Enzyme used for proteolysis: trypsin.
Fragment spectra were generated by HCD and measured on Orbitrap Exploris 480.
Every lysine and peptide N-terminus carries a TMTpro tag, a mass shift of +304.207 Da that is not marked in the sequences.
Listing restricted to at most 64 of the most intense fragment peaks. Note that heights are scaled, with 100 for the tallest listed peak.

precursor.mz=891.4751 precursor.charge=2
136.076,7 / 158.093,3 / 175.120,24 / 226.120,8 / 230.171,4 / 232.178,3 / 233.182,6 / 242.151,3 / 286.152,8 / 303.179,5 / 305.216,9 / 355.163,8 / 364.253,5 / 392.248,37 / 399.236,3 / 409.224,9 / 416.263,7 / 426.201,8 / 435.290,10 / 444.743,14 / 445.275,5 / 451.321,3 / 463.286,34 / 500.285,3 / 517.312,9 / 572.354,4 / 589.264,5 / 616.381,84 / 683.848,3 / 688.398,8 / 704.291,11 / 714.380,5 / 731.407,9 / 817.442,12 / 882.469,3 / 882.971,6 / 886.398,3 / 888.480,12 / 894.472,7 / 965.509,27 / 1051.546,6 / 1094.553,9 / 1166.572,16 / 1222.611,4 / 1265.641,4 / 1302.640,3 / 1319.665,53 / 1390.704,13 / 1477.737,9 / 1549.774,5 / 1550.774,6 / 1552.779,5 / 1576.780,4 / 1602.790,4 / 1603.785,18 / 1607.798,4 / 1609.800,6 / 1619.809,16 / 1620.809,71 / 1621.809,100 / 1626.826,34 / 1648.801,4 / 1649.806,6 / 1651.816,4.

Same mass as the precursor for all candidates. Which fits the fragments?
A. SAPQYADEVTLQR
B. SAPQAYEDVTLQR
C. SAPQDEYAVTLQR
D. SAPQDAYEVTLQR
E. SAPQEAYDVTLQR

Answer: E

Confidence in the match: 0.99
Fragment ions: 136.076 = immonium Y; 158.093 = y1-NH3; 175.120 = y1; 226.120 = int(PQ); 242.151 = int(LQ); 286.152 = y2-NH3; 303.179 = y2; 305.216 = tag ion; 355.163 = int(PQE); 364.253 = a1; 392.248 = b1; 399.236 = y3-NH3; 416.263 = y3; 426.201 = int(APQE); 435.290 = a2; 445.275 = b2-H2O; 463.286 = b2; 500.285 = y4-NH3; 517.312 = y4; 589.264 = int(PQEAY); 616.381 = y5; 688.398 = b4; 704.291 = int(PQEAYD); 714.380 = y6-NH3; 731.407 = y6; 817.442 = b5; 882.469 = precursor-H2O²⁺; 882.971 = precursor-H2O²⁺ M+1; 888.480 = b6; 894.472 = y7; 965.509 = y8; 1051.546 = b7; 1094.553 = y9; 1166.572 = b8; 1222.611 = y10; 1265.641 = b9; 1302.640 = y11-NH3; 1319.665 = y11; 1390.704 = y12